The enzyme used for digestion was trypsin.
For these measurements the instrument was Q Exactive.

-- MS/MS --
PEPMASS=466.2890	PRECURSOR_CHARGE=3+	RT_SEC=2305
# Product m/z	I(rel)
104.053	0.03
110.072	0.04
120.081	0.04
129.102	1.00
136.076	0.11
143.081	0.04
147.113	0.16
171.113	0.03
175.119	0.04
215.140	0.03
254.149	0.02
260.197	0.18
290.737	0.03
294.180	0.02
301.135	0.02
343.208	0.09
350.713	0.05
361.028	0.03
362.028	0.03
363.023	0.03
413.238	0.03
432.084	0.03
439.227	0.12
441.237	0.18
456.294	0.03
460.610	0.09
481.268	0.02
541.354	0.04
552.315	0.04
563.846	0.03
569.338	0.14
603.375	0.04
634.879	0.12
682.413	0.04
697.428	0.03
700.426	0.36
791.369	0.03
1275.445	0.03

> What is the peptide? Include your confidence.
KAAANLKPTLEIK
Confidence: 0.99
Alternative assignments: none

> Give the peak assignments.
147.113 y1+
260.197 y2+
603.375 y5+
700.426 y6+
350.713 y6++
563.846 y10++
634.879 y12++
569.338 b6+
697.428 b7+
129.102 y1-H2O+
682.413 y6-H2O+
254.149 b3-NH3+
439.227 b5-NH3+
552.315 b6-NH3+
460.610 precursor-NH3+++
143.081 AA internal
215.140 TL internal
441.237 PTLE internal